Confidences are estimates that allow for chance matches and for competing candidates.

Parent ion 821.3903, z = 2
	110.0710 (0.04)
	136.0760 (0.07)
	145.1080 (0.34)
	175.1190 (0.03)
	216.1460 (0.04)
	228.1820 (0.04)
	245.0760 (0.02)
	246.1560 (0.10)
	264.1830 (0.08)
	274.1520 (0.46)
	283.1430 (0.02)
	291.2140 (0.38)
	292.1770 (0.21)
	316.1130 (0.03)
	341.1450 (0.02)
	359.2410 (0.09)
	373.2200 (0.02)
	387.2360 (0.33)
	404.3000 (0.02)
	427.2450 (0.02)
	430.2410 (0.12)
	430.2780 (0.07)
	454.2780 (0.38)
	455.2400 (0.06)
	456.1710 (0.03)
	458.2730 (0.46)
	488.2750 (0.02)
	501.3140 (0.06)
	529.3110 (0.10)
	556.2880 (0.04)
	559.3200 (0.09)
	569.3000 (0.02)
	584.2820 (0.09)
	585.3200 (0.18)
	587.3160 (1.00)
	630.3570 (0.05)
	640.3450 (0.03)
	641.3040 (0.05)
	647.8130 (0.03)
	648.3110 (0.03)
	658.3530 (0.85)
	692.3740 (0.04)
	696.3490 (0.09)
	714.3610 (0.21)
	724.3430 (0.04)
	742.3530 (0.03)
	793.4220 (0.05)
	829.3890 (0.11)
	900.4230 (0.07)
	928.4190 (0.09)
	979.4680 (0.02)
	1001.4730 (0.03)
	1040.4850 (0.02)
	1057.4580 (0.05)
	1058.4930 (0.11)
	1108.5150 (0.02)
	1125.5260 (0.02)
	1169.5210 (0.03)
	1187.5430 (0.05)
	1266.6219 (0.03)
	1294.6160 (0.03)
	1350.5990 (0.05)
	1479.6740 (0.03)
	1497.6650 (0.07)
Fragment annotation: 291.2140: y1 +K(+144.10); 454.2780: y2 +Y; 585.3200: y3 +M; 714.3610: y4 +E; 829.3890: y5 +D; 900.4230: y6 +A; 1001.4730: y7 +T; 1058.4930: y8 +G; 1187.5430: y9 +E; 1350.5990: y10 +Y; 292.1770: b1 +(+144.10)-F; 455.2400: b2 +Y; 584.2820: b3 +E; 641.3040: b4 +G; 742.3530: b5 +T; 928.4190: b7 +AD; 1057.4580: b8 +E; 696.3490: y4-H2O; 1040.4850: y8-H2O; 1169.5210: y9-H2O; 724.3430: b5-H2O; 264.1830: a1; 427.2450: a2; 556.2880: a3; 316.1130: int(ADE); 136.0760: Imm-Y; 145.1080: tag ion
Proposed peptide: (+144.10)-FYEGTADEMYK(+144.10) 0.99
Modifications: an iTRAQ 4-plex tag on the N-terminus and an iTRAQ 4-plex tag on K11 | Elemental formula: C69[13C]6H108N14[15N]2O23S | Theoretical neutral mass: 1640.7636 Da | Precursor error: +1.5 ppm | Share of listed intensity explained: 39% | Bond coverage: 10 of 10 | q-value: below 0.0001 | Protein's organism: Mus musculus | Residues whose order the peaks leave open: none

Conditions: The sample derives from Mus musculus. Sample details: material: sperm; itraq mix: Cmtm4 knockout and wild type. The peptides come from proteins digested with trypsin. MS instrument: Q Exactive.